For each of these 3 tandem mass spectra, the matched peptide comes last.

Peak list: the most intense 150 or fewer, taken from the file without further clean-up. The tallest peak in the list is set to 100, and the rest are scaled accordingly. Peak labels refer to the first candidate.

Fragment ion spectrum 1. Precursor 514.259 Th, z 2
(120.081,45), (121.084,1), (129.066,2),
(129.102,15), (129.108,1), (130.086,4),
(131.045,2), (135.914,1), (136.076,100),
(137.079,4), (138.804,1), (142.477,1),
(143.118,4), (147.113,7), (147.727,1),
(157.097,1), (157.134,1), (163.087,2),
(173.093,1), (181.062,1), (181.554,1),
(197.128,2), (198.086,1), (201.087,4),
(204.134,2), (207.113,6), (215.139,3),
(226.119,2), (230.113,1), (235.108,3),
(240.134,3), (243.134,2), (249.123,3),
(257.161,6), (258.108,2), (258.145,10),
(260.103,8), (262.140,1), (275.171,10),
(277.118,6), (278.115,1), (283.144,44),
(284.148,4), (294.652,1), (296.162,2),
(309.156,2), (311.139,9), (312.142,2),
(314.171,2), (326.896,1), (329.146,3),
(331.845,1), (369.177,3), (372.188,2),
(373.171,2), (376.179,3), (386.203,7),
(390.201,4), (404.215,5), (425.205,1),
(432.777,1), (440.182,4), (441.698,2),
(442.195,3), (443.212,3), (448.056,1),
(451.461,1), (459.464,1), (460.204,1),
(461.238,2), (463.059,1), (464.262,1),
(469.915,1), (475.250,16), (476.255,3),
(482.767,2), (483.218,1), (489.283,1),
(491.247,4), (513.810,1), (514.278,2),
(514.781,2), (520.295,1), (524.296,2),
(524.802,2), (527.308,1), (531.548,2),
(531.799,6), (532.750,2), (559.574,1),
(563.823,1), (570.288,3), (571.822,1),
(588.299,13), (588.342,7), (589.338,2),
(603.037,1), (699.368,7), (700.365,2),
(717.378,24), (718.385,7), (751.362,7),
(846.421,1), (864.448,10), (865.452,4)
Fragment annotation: imm Y at 136.076 | imm F at 120.081 | a2 at 283.144 | y6 at 717.378 | y4 at 475.250 | y1-H2O at 129.102 | y7 at 864.448 | y2-NH3 at 258.145 | y2 at 275.171 | b2 at 311.139 | y3-H2O at 386.203 | y6+i at 718.385 | y5 at 588.342 | y6-H2O at 699.368 | y1 at 147.113 | int. FE at 277.118 | y2-H2O at 257.161 | y3 at 404.215 | y1-NH3 at 130.086 | imm Y+i at 137.079 | int. AE at 201.087 | a2+i at 284.148 | y7+i at 865.452 | int. FEI at 390.201 | b3 at 440.182 | int. FE-CO at 249.123 | int. EIAE at 443.212 | int. AEQ at 329.146 | y4+i at 476.255 | int. EI-CO at 215.139 | int. EQ at 258.108 | int. EIA at 314.171 | int. EIA-H2O at 296.162 | int. FEIA at 461.238 | b2+i at 312.142 | y6-H2O+i at 700.365 | int. EI at 243.134 | int. EQ-CO at 230.113 | imm F+i at 121.084 | int. AE-CO at 173.093
Sequence: YFEIAEQK (firm, 99%)
Modifications: none | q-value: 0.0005 | Species: Trichoplusia ni | Observed mass: 1026.503 Da

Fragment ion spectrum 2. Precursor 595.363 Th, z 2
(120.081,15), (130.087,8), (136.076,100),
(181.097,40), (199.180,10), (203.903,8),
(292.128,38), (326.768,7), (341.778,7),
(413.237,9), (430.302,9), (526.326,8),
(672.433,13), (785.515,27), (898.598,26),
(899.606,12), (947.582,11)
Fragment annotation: imm Y at 136.076 | b2 at 292.128 | y7 at 785.515 | y8 at 898.598 | y6 at 672.433 | y8+i at 899.606 | y4 at 430.302 | int. LLEG at 413.237 | y1-NH3 at 130.087
Sequence: YQLLLEGILK (good, 90%)
Modifications: none | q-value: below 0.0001 | Species: Trichoplusia ni | Observed mass: 1188.711 Da

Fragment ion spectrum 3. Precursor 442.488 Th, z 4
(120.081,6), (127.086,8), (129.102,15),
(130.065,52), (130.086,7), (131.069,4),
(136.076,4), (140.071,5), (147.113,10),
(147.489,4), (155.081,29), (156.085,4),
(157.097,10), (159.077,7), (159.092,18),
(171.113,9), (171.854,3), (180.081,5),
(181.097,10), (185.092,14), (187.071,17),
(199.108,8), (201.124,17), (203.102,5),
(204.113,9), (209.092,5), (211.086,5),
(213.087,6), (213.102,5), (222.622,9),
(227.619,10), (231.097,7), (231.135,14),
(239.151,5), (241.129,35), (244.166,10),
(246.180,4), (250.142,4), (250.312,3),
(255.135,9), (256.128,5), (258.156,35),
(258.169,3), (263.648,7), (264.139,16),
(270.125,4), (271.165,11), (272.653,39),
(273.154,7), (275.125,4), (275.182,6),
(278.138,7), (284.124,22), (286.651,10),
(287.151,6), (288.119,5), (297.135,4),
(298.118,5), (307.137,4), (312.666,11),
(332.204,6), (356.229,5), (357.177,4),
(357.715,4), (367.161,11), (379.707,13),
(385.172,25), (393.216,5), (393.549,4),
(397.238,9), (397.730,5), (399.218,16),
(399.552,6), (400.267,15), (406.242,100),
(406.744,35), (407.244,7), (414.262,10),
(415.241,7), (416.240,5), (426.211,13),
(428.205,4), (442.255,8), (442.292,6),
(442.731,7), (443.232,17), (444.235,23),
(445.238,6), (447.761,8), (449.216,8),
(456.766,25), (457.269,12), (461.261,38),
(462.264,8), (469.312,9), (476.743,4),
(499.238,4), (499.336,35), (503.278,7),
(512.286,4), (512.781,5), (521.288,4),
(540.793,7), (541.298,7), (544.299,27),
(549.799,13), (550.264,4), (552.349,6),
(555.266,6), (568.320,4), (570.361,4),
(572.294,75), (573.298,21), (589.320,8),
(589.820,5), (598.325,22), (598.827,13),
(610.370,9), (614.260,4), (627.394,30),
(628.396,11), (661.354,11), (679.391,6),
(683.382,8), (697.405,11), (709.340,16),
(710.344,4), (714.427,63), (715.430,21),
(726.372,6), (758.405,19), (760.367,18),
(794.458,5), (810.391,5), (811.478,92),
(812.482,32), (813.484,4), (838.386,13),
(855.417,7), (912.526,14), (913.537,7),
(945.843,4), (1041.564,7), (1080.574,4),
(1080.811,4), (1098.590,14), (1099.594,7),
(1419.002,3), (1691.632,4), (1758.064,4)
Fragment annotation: y7²⁺ at 406.242 | y7 at 811.478 | b4 at 572.294 | y6 at 714.427 | b2 at 258.156 | y7²⁺+i at 406.744 | y4 at 499.336 | b2-NH3 at 241.129 | y7+i at 812.482 | y5 at 627.394 | int. PG at 155.081 | a4 at 544.299 | y8²⁺ at 456.766 | int. PGET at 385.172 | b3 at 444.235 | y11²⁺ at 598.325 | int. PGE at 284.124 | b4+i at 573.298 | y6+i at 715.430 | imm W at 159.092 | int. GE at 187.071 | y11³⁺ at 399.218 | b6-NH3 at 709.340 | y3 at 400.267 | y1-H2O at 129.102 | y8 at 912.526 | y10 at 1098.590 | int. PS at 185.092 | b7-NH3 at 838.386 | y10²⁺ at 549.799 | y11²⁺+i at 598.827 | y8²⁺+i at 457.269 | y5+i at 628.396 | y6-NH3 at 697.405 | y7³⁺ at 271.165 | b4²⁺ at 286.651 | y1 at 147.113 | y2 at 244.166 | int. PS-CO at 157.097 | int. TP-H2O at 181.097 | b3²⁺ at 222.622 | y7-H2O²⁺ at 397.238 | int. TP-CO at 171.113 | y5-NH3 at 610.370 | int. PG-CO at 127.086 | y8-H2O²⁺ at 447.761 | int. TP at 199.108 | y11-H2O²⁺ at 589.320 | b4-NH3²⁺ at 278.138 | int. ET at 231.097 | y7²⁺+2i at 407.244 | b7 at 855.417 | y9 at 1041.564 | y8+i at 913.537 | y1-NH3 at 130.086 | y10+i at 1099.594 | y10-H2O²⁺+i at 541.298 | int. GE-CO at 159.077 | y10-H2O²⁺ at 540.793 | y11³⁺+i at 399.552 | b6 at 726.372 | b4-NH3 at 555.266 | int. ET-H2O at 213.087 | b3+i at 445.238 | b4²⁺+i at 287.151 | int. GET at 288.119 | y11-H2O²⁺+i at 589.820 | y7-NH3 at 794.458 | int. ET-CO at 203.102 | y7-NH3²⁺ at 397.730 | y6²⁺ at 357.715 | int. PSQVR at 568.320 | b7²⁺ at 428.205 | y9²⁺ at 521.288 | int. PG+i at 156.085 | y9-H2O²⁺ at 512.286 | y10-H2O at 1080.574 | y7+2i at 813.484 | b6-NH3+i at 710.344
Sequence: TRWQPGETPSQVRPK (firm, 99%)
Modifications: none | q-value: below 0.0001 | Species: Trichoplusia ni | Observed mass: 1765.923 Da

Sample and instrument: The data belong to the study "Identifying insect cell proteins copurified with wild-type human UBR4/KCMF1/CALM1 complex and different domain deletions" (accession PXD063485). This one is from Trichoplusia ni. Sample details: strain: High Five cells; material: purified recombinant human UBR4/KCMF1/CALM1 complex with copurified insect proteins; extract: HisTrap affinity and size-exclusion purification. The peptides come from proteins digested with trypsin. MS/MS on Orbitrap Exploris 480, fragmentation by HCD.